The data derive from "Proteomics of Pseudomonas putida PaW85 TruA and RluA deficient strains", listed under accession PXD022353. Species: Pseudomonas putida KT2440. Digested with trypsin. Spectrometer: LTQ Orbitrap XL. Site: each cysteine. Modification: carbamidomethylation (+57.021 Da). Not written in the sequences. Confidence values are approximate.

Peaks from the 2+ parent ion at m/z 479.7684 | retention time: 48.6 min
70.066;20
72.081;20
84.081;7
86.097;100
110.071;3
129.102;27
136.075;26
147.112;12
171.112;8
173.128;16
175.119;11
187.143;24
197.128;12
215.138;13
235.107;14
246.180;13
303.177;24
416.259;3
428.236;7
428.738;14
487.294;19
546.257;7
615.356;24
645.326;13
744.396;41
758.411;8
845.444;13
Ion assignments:
m/z 86.097: Imm-L/I
m/z 744.396: y6
m/z 615.356: y5
m/z 187.143: a2
m/z 303.177: y2
m/z 487.294: y4
m/z 845.444: y7
m/z 215.138: b2
m/z 197.128: b2-H2O
m/z 175.119: y1
m/z 416.259: y3
Candidate sequences: {"LTEQAIQR": "75%", "LTEQALQR": "25%"}
Leucine and isoleucine cannot be told apart here.
Neutral mass: 957.522 Da